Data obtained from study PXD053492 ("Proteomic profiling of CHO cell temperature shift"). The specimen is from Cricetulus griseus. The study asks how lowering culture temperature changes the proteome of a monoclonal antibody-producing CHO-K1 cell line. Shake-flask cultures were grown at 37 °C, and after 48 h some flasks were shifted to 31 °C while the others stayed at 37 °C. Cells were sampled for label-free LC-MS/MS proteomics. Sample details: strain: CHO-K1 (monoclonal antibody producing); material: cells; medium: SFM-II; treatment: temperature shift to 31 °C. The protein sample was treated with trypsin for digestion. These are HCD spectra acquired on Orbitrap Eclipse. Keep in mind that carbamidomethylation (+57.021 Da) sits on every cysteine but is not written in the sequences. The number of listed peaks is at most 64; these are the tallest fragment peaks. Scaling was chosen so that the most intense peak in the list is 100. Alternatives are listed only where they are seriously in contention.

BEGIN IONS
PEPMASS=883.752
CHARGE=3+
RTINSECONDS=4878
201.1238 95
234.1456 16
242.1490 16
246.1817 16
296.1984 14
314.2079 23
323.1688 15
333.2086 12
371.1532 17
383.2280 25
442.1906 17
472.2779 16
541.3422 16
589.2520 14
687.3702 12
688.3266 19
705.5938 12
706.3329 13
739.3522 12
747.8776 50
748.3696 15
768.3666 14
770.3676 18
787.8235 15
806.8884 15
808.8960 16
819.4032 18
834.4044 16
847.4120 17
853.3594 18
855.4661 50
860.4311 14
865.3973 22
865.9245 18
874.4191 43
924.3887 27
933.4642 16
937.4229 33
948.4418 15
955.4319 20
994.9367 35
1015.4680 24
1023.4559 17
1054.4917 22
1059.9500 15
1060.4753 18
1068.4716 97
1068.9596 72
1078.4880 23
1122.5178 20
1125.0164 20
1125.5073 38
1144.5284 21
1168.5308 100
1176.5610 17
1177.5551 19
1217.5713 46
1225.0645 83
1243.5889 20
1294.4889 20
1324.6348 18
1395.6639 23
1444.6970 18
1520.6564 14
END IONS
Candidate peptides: {"TVLSLFDEEEDKVEDQSNTHVSK": "99%"}
Molecular formula: C112H177N29O45; Calculated mass: 2648.2453 Da; Intensity explained: 39%; Cleavages seen: 11 of 22; Protein: WASH complex subunit 2 (Washc2, Q91Y25); Location: 775-797; Neutral mass: 2648.234 Da
Peak labels: b2 201.1238; y2 234.1456; b3-H2O 296.1984; b3 314.2079; y3 333.2086; b4-H2O 383.2280; b14-H2O^2 808.8960; y16^2 937.4229; y17^2 994.9367; y9 1015.4680; y18-NH3^2 1059.9500; y18^2 1068.4716; y19^2 1125.0164; y10 1144.5284; y20^2 1168.5308; y21^2 1225.0645; y11 1243.5889